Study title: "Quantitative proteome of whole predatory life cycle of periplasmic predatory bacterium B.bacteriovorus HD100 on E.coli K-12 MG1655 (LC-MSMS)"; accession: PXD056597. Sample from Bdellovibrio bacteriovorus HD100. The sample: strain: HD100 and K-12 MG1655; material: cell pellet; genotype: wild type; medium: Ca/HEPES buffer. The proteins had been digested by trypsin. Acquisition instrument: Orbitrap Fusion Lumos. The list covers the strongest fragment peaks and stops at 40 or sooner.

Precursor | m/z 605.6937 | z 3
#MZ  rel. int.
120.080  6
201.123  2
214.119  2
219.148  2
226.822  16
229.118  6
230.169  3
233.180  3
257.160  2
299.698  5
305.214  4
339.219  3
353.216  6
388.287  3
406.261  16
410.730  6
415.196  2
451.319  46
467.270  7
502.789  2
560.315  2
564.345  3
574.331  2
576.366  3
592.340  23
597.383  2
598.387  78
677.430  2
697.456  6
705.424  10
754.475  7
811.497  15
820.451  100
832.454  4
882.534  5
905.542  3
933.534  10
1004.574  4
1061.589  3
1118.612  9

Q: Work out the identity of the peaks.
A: y1 +K(tmtpro) 451.319, y2 +F 598.387, y2++ 299.698, y3 +V 697.456, y4 +G 754.475, y5 +G 811.497, y6 +A 882.534, b1 +(tmtpro)-T 406.261, b2 +W 592.340, b3 +L 705.424, b4 +D 820.451, b5 +L 933.534, b6 +A 1004.574, b7 +G 1061.589, b8 +G 1118.612, b2-H2O 574.331, a2 564.345, a3 677.430, a5 905.542, internal LD-CO 201.123, internal GGV 214.119, internal LD 229.118, internal WLD 415.196, F immonium 120.080, cleaved tag 305.214

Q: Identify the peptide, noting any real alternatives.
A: (tmtpro)-TWLDLAGGVFK(tmtpro)
Confidence in the match: secure, 99%